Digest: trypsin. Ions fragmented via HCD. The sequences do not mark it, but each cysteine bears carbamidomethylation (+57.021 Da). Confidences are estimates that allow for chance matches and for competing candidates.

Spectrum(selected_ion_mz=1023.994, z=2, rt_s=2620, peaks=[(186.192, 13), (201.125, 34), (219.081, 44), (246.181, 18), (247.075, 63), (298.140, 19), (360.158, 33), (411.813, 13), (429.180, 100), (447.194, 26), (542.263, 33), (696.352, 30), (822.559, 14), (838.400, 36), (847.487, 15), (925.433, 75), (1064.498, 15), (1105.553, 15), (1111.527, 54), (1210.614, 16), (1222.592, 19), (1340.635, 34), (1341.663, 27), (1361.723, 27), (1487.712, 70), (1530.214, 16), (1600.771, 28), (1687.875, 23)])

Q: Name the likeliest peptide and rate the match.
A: DMISIFTQSVSSNFEDVK
Probability: 99%

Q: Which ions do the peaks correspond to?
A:
b4-H2O 429.180
y8 925.433
y13 1487.712
b2 247.075
y10 1111.527
a2 219.081
y7 838.400
internal IS 201.125
y12 1340.635
b3 360.158
b5-H2O 542.263
y14 1600.771
b4 447.194
y2 246.181

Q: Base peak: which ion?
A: Peak at m/z 429.180, assigned b4-H2O: the first 4 residues (DMIS), charge 1+ after loss of water.

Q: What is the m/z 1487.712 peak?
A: What appears at m/z 1487.712 is y13, namely the last 13 residues (FTQSVSSNFEDVK), charge 1+.